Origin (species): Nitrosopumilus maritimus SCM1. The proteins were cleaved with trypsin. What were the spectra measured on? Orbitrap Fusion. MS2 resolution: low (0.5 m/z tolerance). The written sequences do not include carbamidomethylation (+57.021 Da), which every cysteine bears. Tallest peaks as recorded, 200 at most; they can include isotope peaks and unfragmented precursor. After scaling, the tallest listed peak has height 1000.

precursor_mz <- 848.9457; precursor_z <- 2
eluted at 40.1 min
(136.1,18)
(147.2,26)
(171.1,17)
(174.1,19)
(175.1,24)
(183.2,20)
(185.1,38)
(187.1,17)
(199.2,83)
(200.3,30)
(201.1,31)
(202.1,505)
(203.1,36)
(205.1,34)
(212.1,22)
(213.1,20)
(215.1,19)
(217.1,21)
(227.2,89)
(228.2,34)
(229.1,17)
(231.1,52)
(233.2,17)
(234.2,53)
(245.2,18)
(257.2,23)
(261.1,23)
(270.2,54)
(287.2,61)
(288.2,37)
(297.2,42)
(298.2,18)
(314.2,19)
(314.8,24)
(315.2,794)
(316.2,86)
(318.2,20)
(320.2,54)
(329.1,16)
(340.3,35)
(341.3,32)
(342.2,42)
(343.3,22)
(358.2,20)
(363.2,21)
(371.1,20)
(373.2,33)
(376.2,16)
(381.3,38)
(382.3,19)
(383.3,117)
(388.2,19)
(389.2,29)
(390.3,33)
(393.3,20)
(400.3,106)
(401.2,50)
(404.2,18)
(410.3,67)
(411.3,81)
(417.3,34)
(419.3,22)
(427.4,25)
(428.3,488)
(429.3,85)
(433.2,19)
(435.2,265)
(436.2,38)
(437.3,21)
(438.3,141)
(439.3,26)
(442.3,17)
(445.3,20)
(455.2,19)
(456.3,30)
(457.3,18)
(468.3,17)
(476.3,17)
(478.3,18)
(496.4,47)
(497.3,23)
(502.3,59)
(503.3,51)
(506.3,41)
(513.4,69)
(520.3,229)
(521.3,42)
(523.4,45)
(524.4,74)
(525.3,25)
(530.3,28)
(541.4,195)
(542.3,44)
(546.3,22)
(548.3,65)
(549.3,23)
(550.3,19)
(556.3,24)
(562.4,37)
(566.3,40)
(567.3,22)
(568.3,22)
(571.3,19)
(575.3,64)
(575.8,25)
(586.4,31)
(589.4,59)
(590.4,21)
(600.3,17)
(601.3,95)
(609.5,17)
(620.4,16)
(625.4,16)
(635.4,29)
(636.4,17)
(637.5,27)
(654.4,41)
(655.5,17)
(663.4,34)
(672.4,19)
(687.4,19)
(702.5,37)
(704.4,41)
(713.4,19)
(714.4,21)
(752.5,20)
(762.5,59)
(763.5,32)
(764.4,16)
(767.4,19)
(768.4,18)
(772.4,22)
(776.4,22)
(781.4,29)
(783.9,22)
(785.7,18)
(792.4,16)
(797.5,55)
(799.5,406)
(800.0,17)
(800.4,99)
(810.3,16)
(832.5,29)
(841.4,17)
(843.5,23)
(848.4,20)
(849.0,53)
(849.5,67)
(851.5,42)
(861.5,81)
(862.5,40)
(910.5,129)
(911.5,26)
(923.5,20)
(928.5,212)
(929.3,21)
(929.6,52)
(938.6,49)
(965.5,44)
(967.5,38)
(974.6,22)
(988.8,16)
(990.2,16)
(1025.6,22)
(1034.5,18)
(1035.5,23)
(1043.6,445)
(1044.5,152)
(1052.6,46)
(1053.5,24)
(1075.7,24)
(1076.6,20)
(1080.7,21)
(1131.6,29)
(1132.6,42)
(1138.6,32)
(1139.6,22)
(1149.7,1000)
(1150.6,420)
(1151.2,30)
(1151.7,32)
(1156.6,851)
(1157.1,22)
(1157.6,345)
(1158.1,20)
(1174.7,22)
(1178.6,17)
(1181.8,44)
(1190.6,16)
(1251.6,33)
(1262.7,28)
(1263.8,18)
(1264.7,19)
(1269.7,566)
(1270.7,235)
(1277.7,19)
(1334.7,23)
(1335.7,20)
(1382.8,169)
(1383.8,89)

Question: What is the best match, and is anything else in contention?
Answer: SNLLILDEPTYGFSK (99%)

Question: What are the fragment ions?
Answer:
y1	147.2
b2-NH3	185.1
b2	202.1
y2-NH3	217.1
y2	234.2
a3	287.2
b3-H2O	297.2
b3	315.2
y3	381.3
y7++ or a4	400.3
b4-H2O	410.3
b4-NH3	411.3
b4	428.3
b4 iso1	429.3
y4	438.3
y4 iso1	439.3
b5-H2O	523.4
b5-NH3	524.4
b5-NH3 iso1	525.3
b5	541.4
b5 iso1	542.3
y5	601.3
b6-NH3	637.5
b6	654.4
b6 iso1	655.5
y6	702.5
b7-NH3	752.5
y7-H2O	781.4
y7	799.5
y8-H2O	910.5
y8	928.5
y9-H2O	1025.6
y9	1043.6
y9 iso1	1044.5
y10-H2O	1138.6
y10	1156.6
y11	1269.7
y11 iso1	1270.7
y12	1382.8
y12 iso1	1383.8

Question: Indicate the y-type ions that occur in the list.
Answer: y1, y2, y3, y4, y5, y6, y7, y8, y9, y10, y11 and y12.

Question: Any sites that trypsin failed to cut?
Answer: The peptide contains none.

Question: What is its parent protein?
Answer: SMC domain protein (Nmar_1213, A9A5V4), residues 742 to 756.